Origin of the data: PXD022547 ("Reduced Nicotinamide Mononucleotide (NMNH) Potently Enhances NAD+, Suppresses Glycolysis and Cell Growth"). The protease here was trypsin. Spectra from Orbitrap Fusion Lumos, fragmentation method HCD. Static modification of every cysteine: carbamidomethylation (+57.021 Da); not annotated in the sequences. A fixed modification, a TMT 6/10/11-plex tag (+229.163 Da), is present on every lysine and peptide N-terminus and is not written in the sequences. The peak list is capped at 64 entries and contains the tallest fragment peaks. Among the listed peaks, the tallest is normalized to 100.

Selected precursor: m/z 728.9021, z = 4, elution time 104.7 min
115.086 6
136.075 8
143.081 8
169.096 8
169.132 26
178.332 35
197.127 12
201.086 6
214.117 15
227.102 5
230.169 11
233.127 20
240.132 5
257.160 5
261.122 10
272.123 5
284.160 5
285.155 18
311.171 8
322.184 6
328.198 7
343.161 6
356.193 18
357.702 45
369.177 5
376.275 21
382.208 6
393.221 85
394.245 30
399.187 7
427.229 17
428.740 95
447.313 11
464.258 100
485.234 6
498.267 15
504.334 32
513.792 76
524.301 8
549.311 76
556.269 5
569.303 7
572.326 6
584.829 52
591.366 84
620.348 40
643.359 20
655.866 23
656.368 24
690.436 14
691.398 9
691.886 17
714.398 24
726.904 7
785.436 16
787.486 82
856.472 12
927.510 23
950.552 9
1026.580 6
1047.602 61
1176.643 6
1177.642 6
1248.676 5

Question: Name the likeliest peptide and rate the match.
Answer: EAAAAAAAAVAAAAAAAAAAEPYPVSGAK
Probability correct: 0.99

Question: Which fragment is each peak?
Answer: 376.275 (y_1 +K), 447.313 (y_2 +A), 504.334 (y_3 +G), 591.366 (y_4 +S), 690.436 (y_5 +V), 787.486 (y_6 +P), 394.245 (y_6^2), 950.552 (y_7 +Y), 1047.602 (y_8 +P), 524.301 (y_8^2), 1176.643 (y_9 +E), 572.326 (b_4), 643.359 (b_5 +A), 714.398 (b_6 +A), 785.436 (b_7 +A), 856.472 (b_8 +A), 927.510 (b_9 +A), 1026.580 (b_10 +V), 214.117 (int. AAA), 272.123 (int. AAE), 284.160 (int. PVS), 285.155 (int. AAAA), 343.161 (int. AAAE), 369.177 (int. AAEP), 136.075 (imm Y), 230.169 (tag ion), 1177.642 (y_9 isotope)

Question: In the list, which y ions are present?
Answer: y1, y2, y3, y4, y5, y6, y7, y8 and y9.

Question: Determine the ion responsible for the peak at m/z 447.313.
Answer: The peak at m/z 447.313 is y_2: the last 2 residues (AK), charge 1+.